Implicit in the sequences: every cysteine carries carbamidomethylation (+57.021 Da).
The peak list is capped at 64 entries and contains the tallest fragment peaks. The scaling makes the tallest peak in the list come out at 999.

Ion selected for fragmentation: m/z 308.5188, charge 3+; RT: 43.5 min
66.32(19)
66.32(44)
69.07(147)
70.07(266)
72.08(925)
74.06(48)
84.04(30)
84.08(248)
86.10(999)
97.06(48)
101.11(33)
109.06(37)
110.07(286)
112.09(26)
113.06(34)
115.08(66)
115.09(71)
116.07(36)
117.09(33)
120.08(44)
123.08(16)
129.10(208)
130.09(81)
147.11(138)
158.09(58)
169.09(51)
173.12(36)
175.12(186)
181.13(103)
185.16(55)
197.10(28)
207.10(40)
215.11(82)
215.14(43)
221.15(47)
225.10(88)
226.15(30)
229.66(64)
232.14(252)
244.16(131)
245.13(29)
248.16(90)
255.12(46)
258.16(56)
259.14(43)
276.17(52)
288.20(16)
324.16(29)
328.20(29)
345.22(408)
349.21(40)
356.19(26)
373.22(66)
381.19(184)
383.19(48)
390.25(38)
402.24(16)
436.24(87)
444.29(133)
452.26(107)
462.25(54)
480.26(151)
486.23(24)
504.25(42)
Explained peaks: y1 (175.12), y2 (232.14), y3 (345.22), y3²⁺ (173.12), y4 (444.29), b2 (225.10), b3 (324.16), b4 (381.19), b5 (480.26), y1-NH3 (158.09), y2-NH3 (215.11), y3-NH3 (328.20), b5-H2O (462.25), a2 (197.10), a5 (452.26), imm. V (72.08), imm. L/I (86.10), imm. H (110.07), imm. R-NH3 (112.09)
Leading candidate: HSVGVVIGR (confidence 99%)
Elemental formula: C40H70N14O11; Protein match: Far upstream element-binding protein 2 (Khsrp, Q3U0V1); Species: Mus musculus

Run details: Material from Mus musculus was analysed. The study asks how Anks3 mediates cilia-dependent polycystin signaling in the kidney. Anks3 was immunoprecipitated from primary kidney cell cultures of an inducible Pkd1 conditional mouse line, with (Pkd1 knockout) or without (wild type) in vitro doxycycline induction, three mice each. The Anks3 interactors and phosphorylation changes were compared by label-free proteomics. Sample details: strain: Pkd1 flox/flox; Pax8rtTA; TetOCre; material: primary kidney cell culture; extract: anti-Anks3 immunoprecipitate, 75 kDa gel band. Digestion protease: trypsin. MS instrument: Q Exactive Plus.